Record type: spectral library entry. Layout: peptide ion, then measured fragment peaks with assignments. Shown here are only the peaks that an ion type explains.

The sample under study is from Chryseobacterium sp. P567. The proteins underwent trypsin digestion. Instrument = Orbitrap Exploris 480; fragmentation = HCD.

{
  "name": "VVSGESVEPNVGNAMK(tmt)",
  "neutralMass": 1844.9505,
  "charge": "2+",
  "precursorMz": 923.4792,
  "masses": [171.149,187.108,199.144,212.103,230.170,268.166,274.104,286.176,311.172,361.132,373.171,376.276,507.316,530.294,541.262,559.271,578.353,692.397,749.417,848.485,962.529,1042.556,1059.581,1170.615,1188.623,1287.691,1374.726],
  "heights": [12.3,4.9,8.7,6.2,8.3,6.3,15.3,4.5,4.7,4.6,8.3,17.7,16.8,10.9,9.4,5.9,14.9,8.9,42.8,13.1,7.9,8.0,100.0,8.8,23.5,5.2,6.0],
  "ion": ["a2","internal-VS","b2","internal-PN","cleaved tag","b3-18","internal-SGE","b3","internal-PNV","internal-SGES","internal-VSGE","y1","y2","y8^2","b6-18","b6","y3","y4","y5","y6","y7","y8-17","y8","y9-18","y9","y10","y11"]
}
Match probability: 0.99